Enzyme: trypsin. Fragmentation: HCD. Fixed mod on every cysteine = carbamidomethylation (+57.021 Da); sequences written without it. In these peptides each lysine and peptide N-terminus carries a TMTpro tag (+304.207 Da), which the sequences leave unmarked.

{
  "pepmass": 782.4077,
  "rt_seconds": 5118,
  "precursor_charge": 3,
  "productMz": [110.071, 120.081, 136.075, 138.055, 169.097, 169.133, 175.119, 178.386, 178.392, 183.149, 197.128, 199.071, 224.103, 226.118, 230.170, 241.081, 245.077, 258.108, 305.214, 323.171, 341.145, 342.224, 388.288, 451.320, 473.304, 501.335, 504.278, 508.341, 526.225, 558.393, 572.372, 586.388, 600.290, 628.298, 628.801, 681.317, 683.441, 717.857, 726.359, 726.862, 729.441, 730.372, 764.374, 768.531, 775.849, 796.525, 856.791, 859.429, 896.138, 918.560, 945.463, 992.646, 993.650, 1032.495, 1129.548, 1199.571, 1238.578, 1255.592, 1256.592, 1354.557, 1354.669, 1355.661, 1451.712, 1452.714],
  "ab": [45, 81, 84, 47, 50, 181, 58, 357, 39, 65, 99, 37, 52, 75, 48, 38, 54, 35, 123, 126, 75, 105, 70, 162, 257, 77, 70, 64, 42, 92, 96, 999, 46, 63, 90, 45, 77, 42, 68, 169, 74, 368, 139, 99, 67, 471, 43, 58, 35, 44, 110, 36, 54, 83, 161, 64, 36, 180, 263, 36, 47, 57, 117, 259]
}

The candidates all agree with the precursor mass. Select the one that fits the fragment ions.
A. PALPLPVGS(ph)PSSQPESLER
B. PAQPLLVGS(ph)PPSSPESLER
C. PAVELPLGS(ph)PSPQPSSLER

Best fit: A
The number of matched b and y ions is 11 for A, 4 for B and 5 for C.

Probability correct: 99%
Ion assignments: 175.12 -> y1, 504.28 -> y4, 730.37 -> y6, 945.46 -> y8, 1032.50 -> y9, 1129.55 -> y10, 473.30 -> b2, 586.39 -> b3, 683.44 -> b4, 796.53 -> b5, 992.65 -> b7, 1255.59 -> y12-H3PO4, 628.30 -> y12-H3PO4^2, 1354.67 -> y13-H3PO4, 1451.71 -> y14-H3PO4, 726.36 -> y14-H3PO4^2, 558.39 -> a3, 768.53 -> a5, 169.13 -> int PV-CO, 197.13 -> int PV, 226.12 -> int QP, 305.21 -> intact tag, 628.80 -> y12-H3PO4^2 13C, 1256.59 -> y12-H3PO4 13C, 1355.66 -> y13-H3PO4 13C